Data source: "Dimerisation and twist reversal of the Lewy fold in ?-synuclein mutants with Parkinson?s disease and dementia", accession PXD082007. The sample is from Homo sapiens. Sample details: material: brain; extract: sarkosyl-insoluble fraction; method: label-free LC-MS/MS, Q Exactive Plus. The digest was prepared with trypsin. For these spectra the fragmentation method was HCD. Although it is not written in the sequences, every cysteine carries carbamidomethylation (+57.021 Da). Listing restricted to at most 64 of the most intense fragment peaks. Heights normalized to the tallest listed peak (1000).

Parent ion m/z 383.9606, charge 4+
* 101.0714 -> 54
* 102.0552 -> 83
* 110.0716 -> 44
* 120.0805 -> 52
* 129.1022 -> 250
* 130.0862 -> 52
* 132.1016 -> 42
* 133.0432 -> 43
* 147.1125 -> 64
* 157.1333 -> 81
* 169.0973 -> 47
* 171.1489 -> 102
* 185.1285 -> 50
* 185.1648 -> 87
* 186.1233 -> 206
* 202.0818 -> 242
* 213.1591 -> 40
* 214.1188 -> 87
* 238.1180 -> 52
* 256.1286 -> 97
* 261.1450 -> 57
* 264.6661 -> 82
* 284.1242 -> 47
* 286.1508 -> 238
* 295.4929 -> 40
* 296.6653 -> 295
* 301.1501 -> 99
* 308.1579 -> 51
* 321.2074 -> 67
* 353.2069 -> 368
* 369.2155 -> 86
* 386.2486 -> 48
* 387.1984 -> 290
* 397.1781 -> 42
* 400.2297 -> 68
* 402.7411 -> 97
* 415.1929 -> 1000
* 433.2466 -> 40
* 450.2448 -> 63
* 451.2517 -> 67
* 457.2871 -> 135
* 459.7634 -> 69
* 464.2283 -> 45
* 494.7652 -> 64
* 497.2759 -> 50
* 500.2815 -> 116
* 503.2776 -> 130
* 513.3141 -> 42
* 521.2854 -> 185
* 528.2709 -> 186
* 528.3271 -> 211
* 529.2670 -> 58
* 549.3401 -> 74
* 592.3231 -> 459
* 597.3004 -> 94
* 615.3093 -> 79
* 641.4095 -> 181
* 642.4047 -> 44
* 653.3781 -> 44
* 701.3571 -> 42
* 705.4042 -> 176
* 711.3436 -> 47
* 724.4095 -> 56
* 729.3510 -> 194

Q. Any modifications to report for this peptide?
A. Yes. Mods: oxidation on M11.

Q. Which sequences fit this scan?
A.
1. REELSNVLAAM(+15.99)RK | secure

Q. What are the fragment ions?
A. 147.11 y1 | 450.24 y3 | 521.29 y4 | 261.15 y4(2+) | 592.32 y5 | 296.67 y5(2+) | 705.40 y6 | 353.21 y6(2+) | 402.74 y7(2+) | 459.76 y8(2+) | 503.28 y9(2+) | 286.15 b2 | 415.19 b3 | 528.27 b4 | 615.31 b5 | 308.16 b5(2+) | 729.35 b6 | 129.10 y1-18 | 130.09 y1-17 | 386.25 y3-64 | 457.29 y4-64 | 528.33 y5-64 | 264.67 y5-64(2+) | 641.41 y6-64 | 321.21 y6-64(2+) | 451.25 y8-17(2+) | 494.77 y9-17(2+) | 397.18 b3-18 | 256.13 b4-17(2+) | 597.30 b5-18 | 711.34 b6-18 | 387.20 a3 | 500.28 a4 | 701.36 a6 | 157.13 int. LA-28 | 185.13 int. LA | 185.16 int. VL-28 | 186.12 int. NV-28 | 202.08 int. SN | 213.16 int. VL | 214.12 int. NV | 301.15 int. SNV | 102.06 immonium E